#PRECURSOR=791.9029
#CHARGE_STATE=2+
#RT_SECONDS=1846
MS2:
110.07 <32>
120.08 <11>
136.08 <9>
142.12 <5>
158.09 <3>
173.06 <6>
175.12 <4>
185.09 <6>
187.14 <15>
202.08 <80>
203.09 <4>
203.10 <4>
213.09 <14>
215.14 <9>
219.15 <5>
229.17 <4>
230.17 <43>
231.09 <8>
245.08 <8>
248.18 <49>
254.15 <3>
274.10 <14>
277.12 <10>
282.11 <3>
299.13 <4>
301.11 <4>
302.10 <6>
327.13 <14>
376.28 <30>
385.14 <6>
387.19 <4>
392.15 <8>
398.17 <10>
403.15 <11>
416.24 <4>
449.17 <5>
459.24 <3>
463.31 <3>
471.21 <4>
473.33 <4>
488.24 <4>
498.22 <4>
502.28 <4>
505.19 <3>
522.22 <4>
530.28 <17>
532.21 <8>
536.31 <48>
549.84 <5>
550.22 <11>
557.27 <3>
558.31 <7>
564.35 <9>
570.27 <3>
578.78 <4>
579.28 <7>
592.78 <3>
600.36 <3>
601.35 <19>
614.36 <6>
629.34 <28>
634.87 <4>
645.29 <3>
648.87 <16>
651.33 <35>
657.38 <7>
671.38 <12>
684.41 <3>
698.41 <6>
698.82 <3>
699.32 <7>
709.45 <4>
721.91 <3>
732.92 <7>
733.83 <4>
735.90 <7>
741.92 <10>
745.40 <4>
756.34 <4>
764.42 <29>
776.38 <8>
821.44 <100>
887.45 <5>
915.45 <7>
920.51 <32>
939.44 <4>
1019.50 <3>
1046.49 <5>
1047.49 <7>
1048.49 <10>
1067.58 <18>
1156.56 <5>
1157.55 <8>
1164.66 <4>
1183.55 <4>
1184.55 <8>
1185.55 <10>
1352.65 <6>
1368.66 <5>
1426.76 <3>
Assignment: ITGDEFVGLDC[+57.0215]K[+229.1629]
Chance of being right: 99%
Monoisotopic mass: 1581.7911 Da | Mass error: +0.1 ppm | Explained intensity: 41% | Cleavages seen: 9 of 11 | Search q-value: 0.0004 | Protein: L-aspartate oxidase (nadB, A0A411DR77)
Ion assignments:
mz,ion
376.28,y(1)
536.31,y(2)
651.33,y(3)
764.42,y(4)
821.44,y(5)
920.51,y(6)
1067.58,y(7)
1368.66,y(10)
215.14,b(2)
387.19,b(4)
1047.49,b(10)
254.15,b(3)-H2O
498.22,b(5)-H2O
645.29,b(6)-H2O
187.14,a(2)
1019.50,a(10)
274.10,int(TGD)
302.10,int(GDE)
392.15,int(DEF)
403.15,int(TGDE)
449.17,int(GDEF)
120.08,imm. F
230.17,cleaved tag

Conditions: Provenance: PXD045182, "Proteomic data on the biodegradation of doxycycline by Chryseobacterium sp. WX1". Sample species: Chryseobacterium sp. P567. Conditions of this sample: strain: WX1; material: cells; time: 24 h; medium: doxycycline degradation medium. Digest: trypsin. Spectra were acquired by HCD fragmentation; the instrument was Orbitrap Exploris 480.